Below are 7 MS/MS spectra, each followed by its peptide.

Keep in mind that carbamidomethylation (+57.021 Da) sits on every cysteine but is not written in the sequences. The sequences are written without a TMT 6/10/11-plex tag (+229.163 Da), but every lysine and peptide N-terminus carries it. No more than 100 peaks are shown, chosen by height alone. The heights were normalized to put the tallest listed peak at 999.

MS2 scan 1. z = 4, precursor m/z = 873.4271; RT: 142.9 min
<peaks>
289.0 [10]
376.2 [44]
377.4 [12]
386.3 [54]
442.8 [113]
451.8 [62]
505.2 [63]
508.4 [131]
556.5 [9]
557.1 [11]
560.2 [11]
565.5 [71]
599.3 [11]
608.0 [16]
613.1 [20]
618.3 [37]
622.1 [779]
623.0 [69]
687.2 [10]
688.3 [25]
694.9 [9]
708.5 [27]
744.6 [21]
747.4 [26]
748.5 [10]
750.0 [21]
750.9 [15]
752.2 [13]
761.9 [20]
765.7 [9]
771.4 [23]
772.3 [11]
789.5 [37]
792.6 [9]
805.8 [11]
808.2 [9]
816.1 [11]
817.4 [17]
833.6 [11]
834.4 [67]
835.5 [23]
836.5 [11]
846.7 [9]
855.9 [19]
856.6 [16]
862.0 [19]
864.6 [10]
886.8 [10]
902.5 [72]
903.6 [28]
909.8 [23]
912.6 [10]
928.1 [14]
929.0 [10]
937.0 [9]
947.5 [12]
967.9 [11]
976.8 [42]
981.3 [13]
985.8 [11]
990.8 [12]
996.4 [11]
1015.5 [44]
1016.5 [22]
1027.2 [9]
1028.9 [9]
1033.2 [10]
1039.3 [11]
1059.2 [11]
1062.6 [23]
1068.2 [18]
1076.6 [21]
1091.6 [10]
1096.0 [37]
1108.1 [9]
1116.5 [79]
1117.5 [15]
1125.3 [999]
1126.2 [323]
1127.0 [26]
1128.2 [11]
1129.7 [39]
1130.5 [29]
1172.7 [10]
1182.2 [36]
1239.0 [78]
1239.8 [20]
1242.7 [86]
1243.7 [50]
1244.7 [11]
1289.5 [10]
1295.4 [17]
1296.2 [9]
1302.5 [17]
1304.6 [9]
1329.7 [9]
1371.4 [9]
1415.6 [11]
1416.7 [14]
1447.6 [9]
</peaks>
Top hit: DSQQTLINIPSLNDSDSEIEDISEIESNR
P(correct): 0.99
Alternatives: none
Theoretical neutral mass: 3489.6798 Da | Precursor error: -0.1 ppm | Share of listed intensity explained: 63% | Backbone bonds with an ion: 13 of 28 | Observed mass: 3489.679 Da
What each peak is:
376.2  y3
505.2  y4
618.3  y5
747.4  y6
834.4  y7
1062.6  y9
1076.6  y19 2+
1125.3  y20 2+
688.3  b4
789.5  b5
902.5  b6
1015.5  b7
508.4  b7 2+
1129.7  b8
1242.7  b9
622.1  b9 2+
771.4  b5-H2O
442.8  b6-H2O 2+
377.4  y3 13C
748.5  y6 13C
772.3  b5-H2O 13C
835.5  y7 13C
903.6  b6 13C
1016.5  b7 13C
1130.5  b8 13C
1243.7  b9 13C

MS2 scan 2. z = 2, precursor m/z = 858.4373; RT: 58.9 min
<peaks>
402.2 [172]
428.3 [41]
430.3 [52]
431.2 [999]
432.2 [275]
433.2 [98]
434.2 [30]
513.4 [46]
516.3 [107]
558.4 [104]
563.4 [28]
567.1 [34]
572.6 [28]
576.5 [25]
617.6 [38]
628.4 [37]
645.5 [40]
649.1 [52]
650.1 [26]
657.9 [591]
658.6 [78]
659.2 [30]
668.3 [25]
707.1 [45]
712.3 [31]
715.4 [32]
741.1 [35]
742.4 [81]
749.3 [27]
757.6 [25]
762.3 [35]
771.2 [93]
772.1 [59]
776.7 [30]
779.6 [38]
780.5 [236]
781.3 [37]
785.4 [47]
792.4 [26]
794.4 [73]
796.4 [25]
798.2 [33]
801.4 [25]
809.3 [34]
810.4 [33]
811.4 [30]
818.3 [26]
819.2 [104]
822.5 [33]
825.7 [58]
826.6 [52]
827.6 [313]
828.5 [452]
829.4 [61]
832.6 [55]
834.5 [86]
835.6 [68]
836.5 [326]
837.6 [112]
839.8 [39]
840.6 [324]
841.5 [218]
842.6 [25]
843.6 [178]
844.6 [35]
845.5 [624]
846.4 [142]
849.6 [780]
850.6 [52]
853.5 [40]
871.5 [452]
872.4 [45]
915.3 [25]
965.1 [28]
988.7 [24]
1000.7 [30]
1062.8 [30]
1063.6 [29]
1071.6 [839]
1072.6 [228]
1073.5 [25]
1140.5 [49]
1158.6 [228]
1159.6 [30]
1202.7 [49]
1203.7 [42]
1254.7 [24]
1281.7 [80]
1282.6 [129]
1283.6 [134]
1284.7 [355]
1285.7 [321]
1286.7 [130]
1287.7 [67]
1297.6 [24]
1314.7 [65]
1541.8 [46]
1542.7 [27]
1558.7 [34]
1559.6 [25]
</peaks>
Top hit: GDRSPEPGQTWTR
P(correct): 0.99
Alternatives: none
Theoretical neutral mass: 1714.8590 Da | Precursor error: +0.6 ppm | Share of listed intensity explained: 41% | Backbone bonds with an ion: 9 of 12 | Observed mass: 1714.860 Da
What each peak is:
563.4  y4
845.5  y7
1071.6  y9
1158.6  y10
1314.7  y11
657.9  y11 2+
715.4  y12 2+
402.2  b2
558.4  b3
742.4  b5
871.5  b6
1254.7  b10
1541.8  b12
1140.5  y10-H2O
628.4  b4-NH3
853.5  b6-H2O
843.6  a6
849.6  p-H2O 2+
846.4  y7 13C
872.4  b6 13C
1072.6  y9 13C
1159.6  y10 13C
1542.7  b12 13C

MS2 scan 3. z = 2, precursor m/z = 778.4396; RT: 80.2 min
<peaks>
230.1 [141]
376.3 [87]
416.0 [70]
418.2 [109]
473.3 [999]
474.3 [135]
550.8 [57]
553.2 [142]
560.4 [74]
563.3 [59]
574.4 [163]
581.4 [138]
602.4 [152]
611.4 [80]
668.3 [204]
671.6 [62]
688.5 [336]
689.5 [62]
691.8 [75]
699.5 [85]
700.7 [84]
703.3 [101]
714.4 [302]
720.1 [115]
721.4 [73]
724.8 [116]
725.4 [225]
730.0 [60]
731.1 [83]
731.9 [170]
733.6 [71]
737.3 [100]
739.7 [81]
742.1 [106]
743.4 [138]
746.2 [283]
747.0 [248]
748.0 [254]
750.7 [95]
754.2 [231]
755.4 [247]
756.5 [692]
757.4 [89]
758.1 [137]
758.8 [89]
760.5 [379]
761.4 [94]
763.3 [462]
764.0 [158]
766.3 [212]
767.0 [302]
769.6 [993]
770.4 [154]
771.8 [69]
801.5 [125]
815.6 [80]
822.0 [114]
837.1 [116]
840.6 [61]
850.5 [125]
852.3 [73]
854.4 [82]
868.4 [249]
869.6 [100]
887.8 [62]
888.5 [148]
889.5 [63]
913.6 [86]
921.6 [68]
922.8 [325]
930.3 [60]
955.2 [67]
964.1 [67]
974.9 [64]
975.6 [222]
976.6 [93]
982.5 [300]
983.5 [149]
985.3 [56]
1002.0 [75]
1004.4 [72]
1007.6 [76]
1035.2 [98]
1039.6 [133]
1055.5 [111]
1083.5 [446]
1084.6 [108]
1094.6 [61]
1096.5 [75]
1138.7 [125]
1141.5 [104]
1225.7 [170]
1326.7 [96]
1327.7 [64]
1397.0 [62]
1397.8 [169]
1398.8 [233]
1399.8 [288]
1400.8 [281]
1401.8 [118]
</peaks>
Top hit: TSYSSINTPK
P(correct): 0.99
Alternatives: none
Theoretical neutral mass: 1554.8659 Da | Precursor error: -0.8 ppm | Share of listed intensity explained: 38% | Backbone bonds with an ion: 9 of 9 | Observed mass: 1554.865 Da
What each peak is:
376.3  y1
473.3  y2
574.4  y3
688.5  y4
801.5  y5
888.5  y6
975.6  y7
1138.7  y8
1225.7  y9
418.2  b2
581.4  b3
668.3  b4
755.4  b5
868.4  b6
982.5  b7
1083.5  b8
563.3  b3-H2O
737.3  b5-H2O
850.5  b6-H2O
1055.5  a8
769.6  p-H2O 2+
474.3  y2 13C
689.5  y4 13C
869.6  b6 13C
889.5  y6 13C
976.6  y7 13C
983.5  b7 13C
1084.6  b8 13C

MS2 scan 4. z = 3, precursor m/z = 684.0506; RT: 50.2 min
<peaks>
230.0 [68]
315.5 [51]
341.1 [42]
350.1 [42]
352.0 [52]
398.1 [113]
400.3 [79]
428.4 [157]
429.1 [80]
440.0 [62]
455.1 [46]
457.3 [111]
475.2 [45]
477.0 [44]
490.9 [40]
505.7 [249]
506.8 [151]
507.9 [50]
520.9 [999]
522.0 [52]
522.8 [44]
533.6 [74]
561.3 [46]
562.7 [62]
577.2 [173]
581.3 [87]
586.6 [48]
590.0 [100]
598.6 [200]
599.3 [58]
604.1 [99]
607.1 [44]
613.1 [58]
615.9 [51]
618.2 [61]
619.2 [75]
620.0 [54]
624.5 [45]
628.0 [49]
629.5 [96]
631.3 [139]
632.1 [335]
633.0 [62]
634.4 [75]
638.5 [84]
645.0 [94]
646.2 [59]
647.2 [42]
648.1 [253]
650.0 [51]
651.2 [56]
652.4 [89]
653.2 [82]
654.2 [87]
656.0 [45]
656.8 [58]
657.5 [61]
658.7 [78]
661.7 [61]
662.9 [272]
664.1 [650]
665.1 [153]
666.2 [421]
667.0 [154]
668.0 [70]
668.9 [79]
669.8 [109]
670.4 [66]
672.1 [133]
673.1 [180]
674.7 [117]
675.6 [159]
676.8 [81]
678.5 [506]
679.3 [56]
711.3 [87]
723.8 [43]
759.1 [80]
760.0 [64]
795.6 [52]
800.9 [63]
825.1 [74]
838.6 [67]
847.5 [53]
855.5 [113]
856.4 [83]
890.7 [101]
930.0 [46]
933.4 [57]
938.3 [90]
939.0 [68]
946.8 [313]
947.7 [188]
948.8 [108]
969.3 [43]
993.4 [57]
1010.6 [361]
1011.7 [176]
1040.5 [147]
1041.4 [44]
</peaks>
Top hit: FRPHQDANPEKPR
P(correct): 0.98
Alternatives: none
Theoretical neutral mass: 2049.1274 Da | Precursor error: +1.3 ppm | Share of listed intensity explained: 27% | Backbone bonds with an ion: 3 of 12 | Observed mass: 2049.130 Da
What each peak is:
629.5  y3
855.5  y5
428.4  y5 2+
1040.5  y7
520.9  y7 2+
1010.6  b6
505.7  b6 2+
598.6  b8 2+
711.3  b10 2+ or y10 2+
678.5  p-H2O 3+
1011.7  b6 13C
1041.4  y7 13C

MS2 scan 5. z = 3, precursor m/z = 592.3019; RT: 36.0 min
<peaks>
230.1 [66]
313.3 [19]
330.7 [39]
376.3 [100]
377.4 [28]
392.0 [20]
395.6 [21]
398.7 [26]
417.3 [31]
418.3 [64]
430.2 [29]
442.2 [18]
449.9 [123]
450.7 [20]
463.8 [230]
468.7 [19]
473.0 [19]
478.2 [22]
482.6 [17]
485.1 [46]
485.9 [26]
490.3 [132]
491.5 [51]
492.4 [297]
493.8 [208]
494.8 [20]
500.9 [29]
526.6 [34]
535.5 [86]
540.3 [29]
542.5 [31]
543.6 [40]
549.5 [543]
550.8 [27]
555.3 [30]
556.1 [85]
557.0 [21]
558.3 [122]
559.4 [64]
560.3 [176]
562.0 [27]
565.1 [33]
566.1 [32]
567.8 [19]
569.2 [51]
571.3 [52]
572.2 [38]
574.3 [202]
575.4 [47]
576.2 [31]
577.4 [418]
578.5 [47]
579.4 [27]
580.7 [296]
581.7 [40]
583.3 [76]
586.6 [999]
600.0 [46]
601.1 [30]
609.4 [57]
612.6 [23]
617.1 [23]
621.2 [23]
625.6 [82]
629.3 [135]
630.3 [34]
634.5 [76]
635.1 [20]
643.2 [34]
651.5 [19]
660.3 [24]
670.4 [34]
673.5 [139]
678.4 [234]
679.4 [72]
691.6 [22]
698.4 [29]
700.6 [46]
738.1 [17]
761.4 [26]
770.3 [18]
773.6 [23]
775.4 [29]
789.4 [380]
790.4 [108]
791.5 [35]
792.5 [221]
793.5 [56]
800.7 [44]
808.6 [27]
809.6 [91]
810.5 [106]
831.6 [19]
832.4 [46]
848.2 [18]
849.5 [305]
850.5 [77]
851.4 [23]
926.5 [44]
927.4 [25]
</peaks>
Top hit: AQEACHGNTSNK
P(correct): 0.99
Alternatives: none
Theoretical neutral mass: 1773.8834 Da | Precursor error: +0.3 ppm | Share of listed intensity explained: 62% | Backbone bonds with an ion: 10 of 11 | Observed mass: 1773.884 Da
What each peak is:
376.3  y1
490.3  y2
577.4  y3
678.4  y4
792.5  y5
849.5  y6
493.8  y7 2+
609.4  y9 2+
449.9  y10 3+
558.3  b3
629.3  b4
789.4  b5
926.5  b6
463.8  b6 2+
549.5  b8 2+
560.3  y3-NH3
492.4  b7 2+ or y11 3+
586.6  p-H2O 3+
377.4  y1 13C
491.5  y2 13C
578.5  y3 13C
630.3  b4 13C
679.4  y4 13C
790.4  b5 13C
793.5  y5 13C
850.5  y6 13C
927.4  b6 13C

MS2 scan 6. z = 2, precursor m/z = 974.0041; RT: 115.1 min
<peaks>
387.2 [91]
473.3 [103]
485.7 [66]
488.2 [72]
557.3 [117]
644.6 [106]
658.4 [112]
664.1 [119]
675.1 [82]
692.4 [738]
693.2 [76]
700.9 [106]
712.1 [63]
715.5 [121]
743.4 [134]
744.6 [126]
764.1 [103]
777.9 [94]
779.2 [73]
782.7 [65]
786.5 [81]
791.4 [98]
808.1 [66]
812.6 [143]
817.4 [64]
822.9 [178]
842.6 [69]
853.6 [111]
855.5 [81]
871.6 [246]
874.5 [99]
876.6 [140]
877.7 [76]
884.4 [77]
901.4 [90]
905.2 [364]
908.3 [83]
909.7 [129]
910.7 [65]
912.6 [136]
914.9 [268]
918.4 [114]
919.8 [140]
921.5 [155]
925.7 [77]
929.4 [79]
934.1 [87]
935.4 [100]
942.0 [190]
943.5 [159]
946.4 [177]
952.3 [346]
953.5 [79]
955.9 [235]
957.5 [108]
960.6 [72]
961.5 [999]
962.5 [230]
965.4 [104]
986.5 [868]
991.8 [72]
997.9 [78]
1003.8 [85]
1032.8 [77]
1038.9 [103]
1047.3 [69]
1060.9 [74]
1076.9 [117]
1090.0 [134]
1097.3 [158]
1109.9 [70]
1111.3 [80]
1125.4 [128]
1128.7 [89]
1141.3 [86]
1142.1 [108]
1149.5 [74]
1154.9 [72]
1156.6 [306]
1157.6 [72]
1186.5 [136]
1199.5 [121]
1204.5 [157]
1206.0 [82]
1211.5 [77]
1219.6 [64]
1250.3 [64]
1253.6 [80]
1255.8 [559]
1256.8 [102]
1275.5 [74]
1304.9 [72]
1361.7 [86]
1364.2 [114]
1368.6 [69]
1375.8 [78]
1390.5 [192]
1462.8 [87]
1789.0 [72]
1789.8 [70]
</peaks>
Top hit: GQAAWQDGLVPYQER
P(correct): 0.90
Alternatives: none
Theoretical neutral mass: 1945.9849 Da | Precursor error: +4.5 ppm | Share of listed intensity explained: 38% | Backbone bonds with an ion: 6 of 14 | Observed mass: 1945.994 Da
What each peak is:
692.4  y5
791.4  y6
961.5  y8
1204.5  y10
1390.5  y11
557.3  b4
743.4  b5
871.6  b6
986.5  b7
1156.6  b9
1255.8  b10
943.5  y8-H2O
387.2  a2
715.5  a5
693.2  y5 13C
962.5  y8 13C
1157.6  b9 13C
1256.8  b10 13C

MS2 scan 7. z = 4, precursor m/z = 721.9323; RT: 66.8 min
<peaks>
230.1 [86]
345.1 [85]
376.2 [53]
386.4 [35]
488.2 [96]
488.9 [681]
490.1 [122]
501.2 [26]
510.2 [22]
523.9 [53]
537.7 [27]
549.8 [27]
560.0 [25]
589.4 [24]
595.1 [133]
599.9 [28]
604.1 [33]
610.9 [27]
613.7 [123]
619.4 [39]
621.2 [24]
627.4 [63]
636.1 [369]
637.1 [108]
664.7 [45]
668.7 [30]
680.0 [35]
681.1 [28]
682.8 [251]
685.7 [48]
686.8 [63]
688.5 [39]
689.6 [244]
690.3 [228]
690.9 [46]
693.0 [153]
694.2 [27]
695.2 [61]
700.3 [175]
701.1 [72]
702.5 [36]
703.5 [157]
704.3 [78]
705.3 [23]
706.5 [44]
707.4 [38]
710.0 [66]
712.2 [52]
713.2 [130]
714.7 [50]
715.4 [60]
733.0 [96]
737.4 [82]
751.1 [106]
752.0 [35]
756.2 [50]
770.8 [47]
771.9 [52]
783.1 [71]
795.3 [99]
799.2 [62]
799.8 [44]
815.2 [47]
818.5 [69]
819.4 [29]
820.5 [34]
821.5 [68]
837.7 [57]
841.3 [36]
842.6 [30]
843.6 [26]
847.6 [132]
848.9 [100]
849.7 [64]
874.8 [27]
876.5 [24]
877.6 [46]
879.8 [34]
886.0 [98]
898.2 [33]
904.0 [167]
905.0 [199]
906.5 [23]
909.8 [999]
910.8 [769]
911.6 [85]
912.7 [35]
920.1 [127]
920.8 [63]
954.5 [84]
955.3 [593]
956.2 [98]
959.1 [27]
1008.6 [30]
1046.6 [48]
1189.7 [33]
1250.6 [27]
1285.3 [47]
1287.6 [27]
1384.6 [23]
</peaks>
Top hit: DSQEKPKPVPDKENK
P(correct): 0.99
Alternatives: none
Theoretical neutral mass: 2883.7044 Da | Precursor error: -1.5 ppm | Share of listed intensity explained: 27% | Backbone bonds with an ion: 9 of 14 | Observed mass: 2883.700 Da
What each peak is:
376.2  y1
619.4  y3
488.9  y4 2+
595.1  y6 2+
1287.6  y7
693.0  y8 2+
920.1  y10 2+
613.7  y10 3+
733.0  y11 3+
847.6  y14 3+
345.1  b1
689.6  b4
1046.6  b5
751.1  b7 2+
955.3  b11 2+

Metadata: The sample originates from Homo sapiens. Peptides were generated by digestion with trypsin. MS/MS on Orbitrap Fusion, fragmentation by CID. The fragment scans are low resolution (about ±0.5 m/z).